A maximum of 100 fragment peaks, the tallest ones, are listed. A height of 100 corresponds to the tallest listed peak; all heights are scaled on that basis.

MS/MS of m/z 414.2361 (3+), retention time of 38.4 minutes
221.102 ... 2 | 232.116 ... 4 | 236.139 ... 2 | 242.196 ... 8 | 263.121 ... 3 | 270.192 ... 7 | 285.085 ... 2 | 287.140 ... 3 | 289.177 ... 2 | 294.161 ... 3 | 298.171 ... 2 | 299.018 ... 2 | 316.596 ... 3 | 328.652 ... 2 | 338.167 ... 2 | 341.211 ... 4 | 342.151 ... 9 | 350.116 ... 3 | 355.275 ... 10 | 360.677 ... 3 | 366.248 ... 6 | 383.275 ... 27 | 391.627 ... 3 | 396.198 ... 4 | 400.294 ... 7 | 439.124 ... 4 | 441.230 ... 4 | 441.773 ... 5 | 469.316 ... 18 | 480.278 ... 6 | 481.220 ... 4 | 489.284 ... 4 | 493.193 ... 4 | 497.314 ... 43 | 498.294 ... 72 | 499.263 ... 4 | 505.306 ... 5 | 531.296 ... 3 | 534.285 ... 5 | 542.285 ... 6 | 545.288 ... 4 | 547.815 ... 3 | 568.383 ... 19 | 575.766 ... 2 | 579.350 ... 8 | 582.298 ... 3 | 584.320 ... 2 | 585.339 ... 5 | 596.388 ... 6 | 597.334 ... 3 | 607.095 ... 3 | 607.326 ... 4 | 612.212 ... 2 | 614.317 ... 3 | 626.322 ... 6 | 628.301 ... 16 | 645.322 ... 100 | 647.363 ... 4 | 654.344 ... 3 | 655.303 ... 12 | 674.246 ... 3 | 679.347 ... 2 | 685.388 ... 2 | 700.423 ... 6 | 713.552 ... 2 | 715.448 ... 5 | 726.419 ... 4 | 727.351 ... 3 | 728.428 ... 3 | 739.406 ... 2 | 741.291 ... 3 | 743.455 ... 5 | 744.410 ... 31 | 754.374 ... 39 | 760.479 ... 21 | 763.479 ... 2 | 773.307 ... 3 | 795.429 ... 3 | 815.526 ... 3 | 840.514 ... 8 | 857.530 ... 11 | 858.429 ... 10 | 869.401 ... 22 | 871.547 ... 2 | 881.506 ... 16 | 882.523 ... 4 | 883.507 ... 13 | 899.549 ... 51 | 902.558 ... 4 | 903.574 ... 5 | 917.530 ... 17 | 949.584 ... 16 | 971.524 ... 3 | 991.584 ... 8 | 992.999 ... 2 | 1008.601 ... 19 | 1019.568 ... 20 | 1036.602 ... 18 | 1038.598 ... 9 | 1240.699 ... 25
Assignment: RILNVFRHW [99%]
Mods: none; Formula: C59H89N19O11; Error: -10.0 ppm; Matched intensity: 52%; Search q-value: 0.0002; Protein: Son of sevenless homolog 2 (SOS2, Q07890); Residues: 686-694; Measured neutral mass: 1239.686 Da; Stretches of unproven order: R1-I2
Ions assigned:
| m/z | ion |
|---|---|
| 645.322 | y(4) |
| 899.549 | b(7) |
| 497.314 | b(4) |
| 744.410 | y(5) |
| 383.275 | b(3) |
| 1240.699 | p |
| 1019.568 | b(8)-NH3 |
| 568.383 | a(5) |
| 469.316 | a(4) |
| 1036.602 | b(8) |
| 628.301 | y(4)-NH3 |
| 858.429 | y(6) |
| 355.275 | a(3) |
| 342.151 | y(2) |
| 242.196 | a(2) |
| 579.350 | b(5)-NH3 |
| 270.192 | b(2) |
| 480.278 | b(4)-NH3 |
| 596.388 | b(5) |
| 366.248 | b(3)-NH3 |
| 441.773 | b(7)-NH3^2 |
| 534.285 | y(8)-NH3^2 |
| 715.448 | a(6) |
| 743.455 | b(6) |
| 882.523 | b(7)-NH3 |
| 481.220 | y(3)-NH3 |
| 341.211 | internal-ILN |
| 441.230 | internal-FRH |
| 726.419 | b(6)-NH3 |
| 727.351 | y(5)-NH3 |
| 971.524 | y(7) |
| 294.161 | internal-RH |
| 871.547 | a(7) |

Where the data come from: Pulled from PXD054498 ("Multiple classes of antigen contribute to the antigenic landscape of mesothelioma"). Organism: Homo sapiens. Sample conditions: material: pleural effusion cells; clinical group: epithelioid malignant pleural mesothelioma; extract: HLA class I peptides (W6/32 immunoprecipitation). Protease treatment was omitted before the peptides were measured. MS used: Bruker Daltonics timsTOF series.